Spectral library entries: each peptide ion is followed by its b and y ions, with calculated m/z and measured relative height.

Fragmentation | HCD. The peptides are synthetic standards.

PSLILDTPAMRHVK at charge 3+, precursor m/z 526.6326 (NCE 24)
147.113;95 [y1]
185.092;290 [b2]
246.181;28 [y2]
298.176;269 [b3]
411.260;137 [b4]
419.739;132 [y7 2+]
470.263;896 [y8 2+]
527.777;211 [y9 2+]
539.341;21 [y4]
584.319;589 [y10 2+]
639.371;282 [b6]
640.861;694 [y11 2+]
666.858;110 [b12 2+]
697.403;769 [y12 2+]
716.392;95 [b13 2+]
740.919;1000 [y13 2+]
741.419;783 [y6]
838.472;116 [y7]
939.519;28 [y8]

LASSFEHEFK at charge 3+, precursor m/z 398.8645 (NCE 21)
147.113;37 [y1]
185.128;169 [b2]
294.181;72 [y2]
418.701;72 [y6 2+]
423.224;15 [y3]
462.217;146 [y7 2+]
505.733;1000 [y8 2+]
541.251;716 [y9 2+]
560.283;51 [y4]
689.325;40 [y5]
836.394;68 [y6]
923.426;47 [y7]

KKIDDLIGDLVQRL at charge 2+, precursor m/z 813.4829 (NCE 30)
132.102;28 [y1]
257.197;380 [b2]
288.203;81 [y2]
370.281;295 [b3]
416.262;122 [y3]
485.308;309 [b4]
515.330;131 [y4]
600.335;312 [b5]
628.414;505 [y5]
713.419;272 [b6]
743.441;111 [y6]
747.936;151 [b13 2+]
749.435;711 [y13 2+]
800.462;1000 [y7]
826.503;395 [b7]
883.525;42 [b8]
913.547;531 [y8]
998.552;161 [b9]
1026.631;389 [y9]
1111.636;35 [b10]
1141.658;371 [y10]
1210.704;62 [b11]
1256.684;436 [y11]
1369.769;483 [y12]
1497.864;28 [y13]

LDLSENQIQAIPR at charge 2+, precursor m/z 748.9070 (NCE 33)
175.119;102 [y1]
229.118;274 [b2]
272.172;1000 [y2]
342.202;78 [b3]
385.256;190 [y3]
429.234;34 [b4]
456.293;270 [y4]
470.272;9 [y8 2+]
558.277;17 [b5]
584.352;429 [y5]
672.320;31 [b6]
697.436;324 [y6]
800.378;68 [b7]
825.494;189 [y7]
913.463;32 [b8]
939.537;409 [y8]
1041.521;14 [b9]
1068.580;259 [y9]
1112.558;24 [b10]
1155.612;464 [y10]
1268.696;68 [y11]
1383.723;42 [y12]

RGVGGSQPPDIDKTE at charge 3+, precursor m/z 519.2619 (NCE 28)
148.060;17 [y1]
214.124;3 [b5 2+]
249.108;19 [y2]
257.640;15 [b6 2+]
303.161;3 [y5 2+]
313.198;10 [b3]
321.670;22 [b7 2+]
370.196;15 [b8 2+]
377.203;14 [y3]
409.201;57 [y7 2+]
418.722;2 [b9 2+]
427.241;67 [b5]
457.727;1000 [y8 2+]
476.236;2 [b10 2+]
492.230;26 [y4]
514.273;85 [b6]
605.314;28 [y5]
642.332;595 [b7]
704.863;4 [b14 2+]
720.341;36 [y6]
739.385;2 [b8]
817.394;187 [y7]
914.447;152 [y8]
951.464;4 [b10]

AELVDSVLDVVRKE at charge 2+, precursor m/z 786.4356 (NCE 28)
148.060;11 [y1]
201.087;543 [b2]
276.155;108 [y2]
314.171;1000 [b3]
413.239;237 [b4]
429.756;5 [y7 2+]
432.257;251 [y3]
522.806;89 [y9 2+]
528.266;163 [b5]
531.325;187 [y4]
580.320;141 [y10 2+]
615.298;138 [b6]
629.854;391 [y11 2+]
630.393;355 [y5]
648.862;18 [b12 2+]
686.396;671 [y12 2+]
712.909;35 [b13 2+]
714.367;119 [b7]
745.420;420 [y6]
750.917;89 [y13 2+]
827.451;43 [b8]
858.504;721 [y7]
942.478;74 [b9]
957.573;182 [y8]
1041.546;29 [b10]
1044.605;383 [y9]
1140.615;11 [b11]
1159.632;750 [y10]
1258.700;238 [y11]
1296.716;58 [b12]
1371.784;64 [y12]

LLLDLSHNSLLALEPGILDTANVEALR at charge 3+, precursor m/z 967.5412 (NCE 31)
175.119;91 [y1]
227.175;114 [b2]
288.203;40 [y2]
340.259;22 [b3]
351.201;82 [y6 2+]
359.240;124 [y3]
455.286;33 [b4]
488.283;154 [y4]
497.272;130 [b9 2+]
551.299;14 [y10 2+]
553.814;209 [b10 2+]
568.370;12 [b5]
587.351;62 [y5]
607.841;6 [y11 2+]
610.356;269 [b11 2+]
636.351;15 [y12 2+]
645.874;249 [b12 2+]
655.403;7 [b6]
684.878;1000 [y13 2+]
701.394;161 [y6]
702.417;82 [b13 2+]
749.399;30 [y14 2+]
766.938;27 [b14 2+]
772.431;150 [y7]
792.461;30 [b7]
873.479;288 [y8]
906.504;45 [b8]
988.506;437 [y9]
993.536;141 [b9]
1101.590;407 [y10]
1106.620;285 [b10]
1214.674;59 [y11]
1219.704;230 [b11]
1271.692;92 [b24 2+]
1271.695;92 [y12]
1290.742;307 [b12]
1368.748;781 [y13]
1403.826;136 [b13]
1497.791;65 [y14]
1532.868;319 [b14]
1610.875;14 [y15]
1681.912;9 [y16]
1686.943;7 [b16]

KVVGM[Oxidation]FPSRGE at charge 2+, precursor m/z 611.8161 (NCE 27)
148.060;103 [y1]
205.082;34 [y2]
228.171;486 [b2]
327.239;395 [b3]
361.183;35 [y3]
384.261;65 [b4]
420.189;43 [y7 2+]
448.215;45 [y4]
448.700;15 [y8 2+]
498.234;169 [y9 2+]
509.779;176 [b9 2+]
531.296;79 [b5]
538.289;98 [b10 2+]
545.268;663 [y5]
547.769;141 [y10 2+]
678.364;132 [b6]
692.336;357 [y6]
839.372;105 [y7]
862.449;12 [b8]
896.393;687 [y8]
995.461;1000 [y9]
1094.530;325 [y10]

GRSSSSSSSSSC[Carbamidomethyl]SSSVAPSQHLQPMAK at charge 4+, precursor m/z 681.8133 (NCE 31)
147.113;250 [y1]
218.150;120 [y2]
325.149;63 [b7 2+]
368.665;64 [b8 2+]
388.194;29 [b4]
412.181;73 [b9 2+]
446.243;618 [y4]
455.697;30 [b10 2+]
475.226;24 [b5]
499.213;29 [b11 2+]
520.271;78 [y9 2+]
562.258;172 [b6]
568.798;1000 [y10 2+]
574.302;140 [y5]
576.612;107 [y16 3+]
579.228;16 [b12 2+]
604.316;827 [y11 2+]
622.744;16 [b13 2+]
649.290;306 [b7]
653.850;271 [y12 2+]
687.386;137 [y6]
697.366;521 [y13 2+]
736.322;379 [b8]
740.882;505 [y14 2+]
784.398;589 [y15 2+]
823.354;399 [b9]
824.445;109 [y7]
864.414;304 [y16 2+]
907.930;153 [y17 2+]
910.386;267 [b10]
951.446;109 [y18 2+]
994.962;23 [y19 2+]
997.418;256 [b11]
1039.535;70 [y9]
1136.588;625 [y10]
1157.449;59 [b12]
1207.625;203 [y11]
1306.694;25 [y12]

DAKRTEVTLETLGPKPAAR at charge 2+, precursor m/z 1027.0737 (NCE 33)
175.119;200 [y1]
246.156;35 [y2]
414.246;96 [y4]
471.267;41 [b4]
639.394;32 [y6]
696.415;73 [y7]
701.358;86 [b6]
869.994;88 [y16 2+]
904.499;37 [b17 2+]
910.547;112 [y9]
940.018;30 [b18 2+]
969.560;1000 [y18 2+]
1039.589;74 [y10]
1143.600;61 [b10]
1152.674;25 [y11]
1253.721;70 [y12]
1352.790;57 [y13]